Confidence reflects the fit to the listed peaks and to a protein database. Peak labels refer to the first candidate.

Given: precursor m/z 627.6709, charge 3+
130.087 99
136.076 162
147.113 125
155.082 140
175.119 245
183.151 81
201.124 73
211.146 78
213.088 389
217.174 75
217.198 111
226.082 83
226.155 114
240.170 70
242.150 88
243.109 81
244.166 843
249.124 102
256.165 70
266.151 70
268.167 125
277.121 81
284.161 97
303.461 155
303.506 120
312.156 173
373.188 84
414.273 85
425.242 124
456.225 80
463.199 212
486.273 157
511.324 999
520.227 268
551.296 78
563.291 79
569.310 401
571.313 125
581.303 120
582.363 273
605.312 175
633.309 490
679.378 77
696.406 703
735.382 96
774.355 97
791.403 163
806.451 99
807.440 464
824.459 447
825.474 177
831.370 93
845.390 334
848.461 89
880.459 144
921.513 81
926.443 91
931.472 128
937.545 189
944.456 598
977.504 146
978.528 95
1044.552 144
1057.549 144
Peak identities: y1 (147.11) | y2 (244.17) | y4 (414.27) | y5 (511.32) | y5(2+) (256.17) | y6 (582.36) | y7 (696.41) | y8 (824.46) | y9 (937.55) | b3 (268.17) | b5 (486.27) | b6 (633.31) | b8 (845.39) | b9 (944.46) | b10 (1057.55) | y1-NH3 (130.09) | y2-H2O (226.16) | y7-NH3 (679.38) | y8-NH3 (807.44) | b6-CH4SO (569.31) | b9-CH4SO (880.46) | b9-H2O (926.44) | a3 (240.17) | a6 (605.31) | GP internal (155.08) | LP-CO internal (183.15) | LP internal (211.15) | PD internal (213.09) | IQ internal (242.15) | QN internal (243.11) | PDV internal (312.16) | GPFA internal (373.19) | PDVI internal (425.24) | PFAM(ox) internal (463.20)
Peptide call: IGPFAM(ox)PDVIQNAPGLPK
Probability: 0.99
Error: +2.3 ppm | Share of listed intensity explained: 71% | Bond coverage: 12 of 17 | Precursor neutral mass: 1879.991 Da | Stretches of unproven order: I1-P3, F4-A5, P7-D8, G15-L16

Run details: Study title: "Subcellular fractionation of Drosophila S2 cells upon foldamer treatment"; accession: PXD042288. Organism of origin: Drosophila melanogaster. The study examines how synthetic foldamers that mimic double-stranded DNA affect the chromatin-bound proteome, with a focus on interference with the origin recognition complex. Drosophila cells were grown with 10 µM foldamer or without foldamer for 48 h, then separated into subcellular fractions for proteomic comparison. Proteins were subjected to digestion with trypsin. Instrument: Q Exactive HF (fragmentation by HCD).